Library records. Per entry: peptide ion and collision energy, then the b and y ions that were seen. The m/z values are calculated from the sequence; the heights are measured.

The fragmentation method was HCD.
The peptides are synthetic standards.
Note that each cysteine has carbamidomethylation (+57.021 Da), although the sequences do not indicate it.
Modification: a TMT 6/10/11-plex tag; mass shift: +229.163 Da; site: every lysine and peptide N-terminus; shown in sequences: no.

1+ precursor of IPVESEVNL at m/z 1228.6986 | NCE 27
* 246.145, 1 "y2"
* 343.254, 100 "b1"
* 345.213, 1 "y3"
* 440.307, 4 "b2"
* 539.375, 24 "b3"
* 561.288, 2 "y5"
* 668.418, 42 "b4"
* 690.330, 2 "y6"
* 884.493, 56 "b6"
* 886.452, 89 "y8"
* 983.561, 67 "b7"
* 1097.604, 32 "b8"

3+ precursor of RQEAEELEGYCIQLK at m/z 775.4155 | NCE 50
* 193.639, 5 "b1^2+"
* 257.669, 7 "b2^2+"
* 322.190, 45 "b3^2+"
* 357.708, 10 "b4^2+"
* 376.276, 100 "y1"
* 386.271, 34 "b1"
* 422.230, 53 "b5^2+"
* 486.751, 60 "b6^2+"
* 489.360, 43 "y2"
* 514.330, 6 "b2"
* 543.293, 11 "b7^2+"
* 607.814, 7 "b8^2+"
* 617.418, 15 "y3"
* 636.325, 6 "b9^2+"
* 643.372, 20 "b3"
* 714.410, 12 "b4"
* 730.502, 5 "y4"
* 843.452, 29 "b5"
* 890.533, 1 "y5"
* 972.495, 28 "b6"
* 1085.579, 3 "b7"
* 1214.621, 5 "b8"
* 1271.643, 4 "b9"

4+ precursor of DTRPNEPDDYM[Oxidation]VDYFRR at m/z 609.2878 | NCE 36
* 175.119, 26 "y1"
* 239.648, 2 "y3^2+"
* 301.677, 8 "b3^2+"
* 321.180, 78 "y4^2+"
* 331.220, 2 "y2"
* 345.197, 39 "b1"
* 378.693, 4 "y5^2+"
* 407.224, 3 "b5^2+"
* 428.227, 5 "y6^2+"
* 446.245, 4 "b2"
* 471.746, 16 "b6^2+"
* 478.288, 3 "y3"
* 577.786, 22 "b8^2+"
* 583.277, 12 "y8^2+"
* 602.346, 2 "b3"
* 635.299, 100 "b9^2+"
* 640.790, 3 "y9^2+"
* 641.352, 7 "y4"
* 697.318, 8 "y16^3+"
* 698.304, 5 "y10^2+"
* 716.831, 31 "b10^2+"
* 746.830, 5 "y11^2+"
* 754.011, 2 "b16^3+"
* 756.379, 6 "y5"
* 790.348, 6 "b11^2+"
* 813.442, 2 "b5"
* 855.447, 3 "y6"
* 897.396, 4 "b13^2+"
* 916.899, 1 "y14^2+"
* 942.484, 2 "b6"
* 1269.591, 1 "b9"

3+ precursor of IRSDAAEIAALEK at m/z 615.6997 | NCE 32
* 309.705, 6 "y3^2+"
* 345.223, 1 "y4^2+"
* 351.211, 27 "b4^2+"
* 376.276, 33 "y1"
* 386.729, 4 "b5^2+"
* 422.248, 6 "b6^2+"
* 486.769, 67 "b7^2+"
* 505.318, 68 "y2"
* 543.311, 60 "b8^2+"
* 578.830, 100 "b9^2+"
* 614.348, 85 "b10^2+"
* 618.402, 48 "y3"
* 670.890, 16 "b11^2+"
* 689.440, 42 "y4"
* 701.414, 1 "b4"
* 735.412, 9 "b12^2+"
* 760.477, 30 "y5"
* 843.489, 2 "b6"
* 873.561, 4 "y6"
* 972.531, 15 "b7"
* 1085.615, 4 "b8"
* 1144.677, 3 "y9"
* 1156.652, 3 "b9"
* 1227.689, 3 "b10"

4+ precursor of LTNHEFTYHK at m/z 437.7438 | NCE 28
* 257.171, 63 "y2^2+"
* 338.703, 16 "y3^2+"
* 343.254, 10 "b1"
* 348.206, 27 "b4^2+"
* 376.276, 100 "y1"
* 389.226, 13 "y4^2+"
* 397.543, 27 "y7^3+"
* 412.727, 42 "b5^2+"
* 444.302, 15 "b2"
* 458.233, 5 "b9^3+"
* 462.761, 40 "y5^2+"
* 469.240, 2 "y9^3+"
* 486.261, 16 "b6^2+"
* 513.335, 40 "y2"
* 527.282, 45 "y6^2+"
* 536.785, 19 "b7^2+"
* 558.345, 60 "b3"
* 595.811, 11 "y7^2+"
* 618.317, 5 "b8^2+"
* 652.833, 2 "y8^2+"
* 676.398, 6 "y3"
* 695.404, 5 "b4"
* 777.446, 3 "y4"
* 824.446, 2 "b5"

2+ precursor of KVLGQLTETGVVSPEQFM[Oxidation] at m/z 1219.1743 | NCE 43
* 166.053, 58 "y1"
* 313.122, 42 "y2"
* 441.180, 4 "y3"
* 587.428, 100 "b1"
* 667.276, 11 "y5"
* 686.497, 47 "b2"
* 714.945, 17 "b9^2+"
* 743.456, 28 "b10^2+"
* 792.990, 5 "b11^2+"
* 799.581, 33 "b3"
* 856.602, 22 "b4"
* 984.661, 44 "b5"
* 1097.745, 18 "b6"
* 1198.792, 8 "b7"
* 1327.835, 10 "b8"
* 1428.883, 5 "b9"
* 1485.904, 11 "b10"
* 1584.973, 4 "b11"

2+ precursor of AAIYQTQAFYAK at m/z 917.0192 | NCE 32
* 301.207, 45 "b1"
* 372.244, 94 "b2"
* 376.276, 56 "y1"
* 447.313, 50 "y2"
* 485.328, 100 "b3"
* 610.376, 50 "y3"
* 648.392, 52 "b4"
* 757.445, 42 "y4"
* 776.450, 52 "b5"
* 828.482, 42 "y5"
* 877.498, 26 "b6"
* 956.540, 27 "y6"
* 1005.557, 29 "b7"
* 1057.588, 49 "y7"
* 1076.594, 37 "b8"
* 1185.646, 32 "y8"
* 1223.662, 27 "b9"
* 1348.710, 52 "y9"
* 1386.725, 17 "b10"
* 1457.763, 13 "b11"
* 1461.794, 15 "y10"
* 1532.831, 16 "y11"